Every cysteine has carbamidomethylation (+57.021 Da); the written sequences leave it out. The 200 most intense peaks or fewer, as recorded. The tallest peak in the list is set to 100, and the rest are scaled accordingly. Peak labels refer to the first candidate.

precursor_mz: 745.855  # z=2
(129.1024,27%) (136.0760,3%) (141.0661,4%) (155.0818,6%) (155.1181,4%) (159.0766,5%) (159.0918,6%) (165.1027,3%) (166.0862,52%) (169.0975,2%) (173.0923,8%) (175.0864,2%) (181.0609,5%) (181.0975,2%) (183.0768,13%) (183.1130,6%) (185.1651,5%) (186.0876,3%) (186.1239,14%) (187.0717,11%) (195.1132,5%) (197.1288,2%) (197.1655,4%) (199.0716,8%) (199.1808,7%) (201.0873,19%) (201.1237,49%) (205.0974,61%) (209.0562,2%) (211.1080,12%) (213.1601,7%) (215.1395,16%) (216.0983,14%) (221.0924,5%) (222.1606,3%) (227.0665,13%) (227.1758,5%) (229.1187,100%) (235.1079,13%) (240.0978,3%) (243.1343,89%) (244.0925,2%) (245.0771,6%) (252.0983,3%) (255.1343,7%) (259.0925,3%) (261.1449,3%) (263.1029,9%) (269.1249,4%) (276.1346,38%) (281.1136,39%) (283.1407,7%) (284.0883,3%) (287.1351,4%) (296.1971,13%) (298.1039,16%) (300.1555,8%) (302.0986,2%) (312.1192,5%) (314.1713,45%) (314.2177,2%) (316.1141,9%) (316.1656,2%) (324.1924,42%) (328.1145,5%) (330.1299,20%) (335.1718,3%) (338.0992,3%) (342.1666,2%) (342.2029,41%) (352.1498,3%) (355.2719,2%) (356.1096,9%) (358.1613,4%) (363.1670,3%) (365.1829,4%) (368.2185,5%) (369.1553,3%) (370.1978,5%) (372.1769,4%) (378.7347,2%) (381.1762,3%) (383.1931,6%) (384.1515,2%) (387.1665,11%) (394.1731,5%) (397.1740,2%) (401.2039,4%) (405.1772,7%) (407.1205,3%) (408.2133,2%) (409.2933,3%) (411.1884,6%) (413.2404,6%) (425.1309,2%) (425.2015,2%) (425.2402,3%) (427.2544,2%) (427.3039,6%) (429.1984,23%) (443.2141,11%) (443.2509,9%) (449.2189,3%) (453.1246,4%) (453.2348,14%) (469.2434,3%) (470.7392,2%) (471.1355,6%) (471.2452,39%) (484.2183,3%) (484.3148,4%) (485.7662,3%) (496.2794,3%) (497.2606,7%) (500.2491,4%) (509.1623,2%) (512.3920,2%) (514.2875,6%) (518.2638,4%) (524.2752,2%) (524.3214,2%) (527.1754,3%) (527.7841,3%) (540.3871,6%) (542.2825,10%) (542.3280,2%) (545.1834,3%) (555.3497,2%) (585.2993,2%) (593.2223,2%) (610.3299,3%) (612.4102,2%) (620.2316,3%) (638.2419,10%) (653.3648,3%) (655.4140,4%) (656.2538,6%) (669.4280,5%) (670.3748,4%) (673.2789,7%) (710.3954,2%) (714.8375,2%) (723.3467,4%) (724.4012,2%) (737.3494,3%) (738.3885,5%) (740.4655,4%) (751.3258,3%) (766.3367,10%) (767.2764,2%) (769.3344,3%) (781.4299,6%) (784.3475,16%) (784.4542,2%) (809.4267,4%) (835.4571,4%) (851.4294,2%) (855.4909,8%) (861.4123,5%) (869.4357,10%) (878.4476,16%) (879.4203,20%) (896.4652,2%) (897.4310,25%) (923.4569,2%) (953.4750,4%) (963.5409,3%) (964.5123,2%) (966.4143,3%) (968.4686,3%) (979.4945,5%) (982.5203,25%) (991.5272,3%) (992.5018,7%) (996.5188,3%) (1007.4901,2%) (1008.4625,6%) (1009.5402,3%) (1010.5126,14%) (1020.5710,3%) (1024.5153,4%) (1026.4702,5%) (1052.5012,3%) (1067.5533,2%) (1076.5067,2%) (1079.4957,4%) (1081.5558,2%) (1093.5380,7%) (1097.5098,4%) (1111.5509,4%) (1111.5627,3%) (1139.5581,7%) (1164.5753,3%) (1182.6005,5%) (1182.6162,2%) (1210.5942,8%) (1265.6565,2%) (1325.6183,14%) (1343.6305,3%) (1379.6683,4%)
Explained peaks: y1 (166.0862), a2 (199.0716), b2-H2O (209.0562), b2 (227.0665), y2-H2O (263.1029), y2 (281.1136), int(EDG-H2O) (284.0883), int(EAD-H2O) (298.1039), int(EDG) (302.0986), int(IEA) (314.1713), int(GKK) (314.2177), int(EAD) (316.1141), a3 (328.1145), b3-H2O (338.0992), y3 (352.1498), int(KLI) (355.2719), b3 (356.1096), int(LIEA) (427.2544), int(GKKL) (427.3039), int(IEAD) (429.1984), b8^2+ (449.2189), b4-H2O (453.1246), b4 (471.1355), int(KLIE) (484.3148), b6-H2O (638.2419), b6 (656.2538), b7-H2O (766.3367), b7 (784.3475), y7 (835.4571), a8 (869.4357), b8-H2O (879.4203), b8 (897.4310), a9 (982.5203), b9-H2O (992.5018), b9 (1010.5126), y9 (1020.5710), a10 (1111.5627), b10 (1139.5581), a11 (1182.6005), b11 (1210.5942), b12 (1325.6183), y12 (1379.6683)
Proposed peptides:
#1 (-17.03)-QDEDGKKLIEADF: very strong, 99%
Mods: cyclisation to pyroglutamate on the N-terminus; Elemental formula: C65H99N15O25; Bonds covered: 11 of 12; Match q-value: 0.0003; Species: Caenorhabditis elegans; Order taken from the database: G5-K6

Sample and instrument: Organism: Caenorhabditis elegans. Proteolysis was carried out with chymotrypsin.